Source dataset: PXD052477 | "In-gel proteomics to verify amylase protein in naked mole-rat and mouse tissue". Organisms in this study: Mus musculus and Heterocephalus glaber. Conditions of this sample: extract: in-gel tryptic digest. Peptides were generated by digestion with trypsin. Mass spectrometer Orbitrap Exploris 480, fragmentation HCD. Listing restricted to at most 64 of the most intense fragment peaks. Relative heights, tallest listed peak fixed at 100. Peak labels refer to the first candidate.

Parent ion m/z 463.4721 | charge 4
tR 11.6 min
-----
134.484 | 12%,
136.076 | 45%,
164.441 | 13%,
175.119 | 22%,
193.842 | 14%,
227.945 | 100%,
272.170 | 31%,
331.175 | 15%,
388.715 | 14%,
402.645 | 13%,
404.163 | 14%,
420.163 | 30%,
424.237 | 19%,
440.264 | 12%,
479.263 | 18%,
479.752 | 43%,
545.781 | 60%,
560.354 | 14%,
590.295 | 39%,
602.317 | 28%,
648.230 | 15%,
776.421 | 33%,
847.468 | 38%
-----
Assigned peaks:
y1 175.119
y4 560.354
y6 776.421
y6 2+ 388.715
y7 847.468
y7 2+ 424.237
y9 2+ 545.781
y10 2+ 602.317
b6 648.230
y4-NH3 2+ 272.170
y8-H2O 2+ 479.263
y8-NH3 2+ 479.752
Peptide matches:
- AM(ox)ENGEIDQASEEKKR [0.90]
Share of listed intensity explained: 52%
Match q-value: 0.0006
From protein: Oxysterol-binding protein (Osbpl1a, G5BLQ4)
Order not shown by the fragments: A1-E6, D8-Q9, S11-E12, E13-K15